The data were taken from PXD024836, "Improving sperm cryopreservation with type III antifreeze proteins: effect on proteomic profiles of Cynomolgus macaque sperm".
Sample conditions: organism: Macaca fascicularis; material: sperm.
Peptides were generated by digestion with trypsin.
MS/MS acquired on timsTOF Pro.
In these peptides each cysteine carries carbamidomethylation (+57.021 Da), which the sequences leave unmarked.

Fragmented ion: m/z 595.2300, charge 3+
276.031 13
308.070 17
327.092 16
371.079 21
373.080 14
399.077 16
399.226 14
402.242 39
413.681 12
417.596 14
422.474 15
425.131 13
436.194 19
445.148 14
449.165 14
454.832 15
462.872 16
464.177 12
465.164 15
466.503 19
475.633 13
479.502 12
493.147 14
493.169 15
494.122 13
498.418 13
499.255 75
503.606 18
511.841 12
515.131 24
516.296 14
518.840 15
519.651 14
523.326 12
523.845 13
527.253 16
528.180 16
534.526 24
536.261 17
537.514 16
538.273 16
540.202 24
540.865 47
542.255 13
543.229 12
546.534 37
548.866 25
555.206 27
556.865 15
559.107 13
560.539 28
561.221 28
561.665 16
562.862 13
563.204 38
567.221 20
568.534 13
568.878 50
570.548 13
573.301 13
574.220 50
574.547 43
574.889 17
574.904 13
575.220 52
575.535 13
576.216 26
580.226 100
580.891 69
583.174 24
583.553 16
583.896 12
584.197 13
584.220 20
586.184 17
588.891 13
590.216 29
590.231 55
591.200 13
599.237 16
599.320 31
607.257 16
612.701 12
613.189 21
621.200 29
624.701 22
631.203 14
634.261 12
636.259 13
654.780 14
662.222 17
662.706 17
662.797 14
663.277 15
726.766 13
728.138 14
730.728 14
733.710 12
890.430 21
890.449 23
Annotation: nothing assigned
Best hit: not identified
Observed mass: 1782.668 Da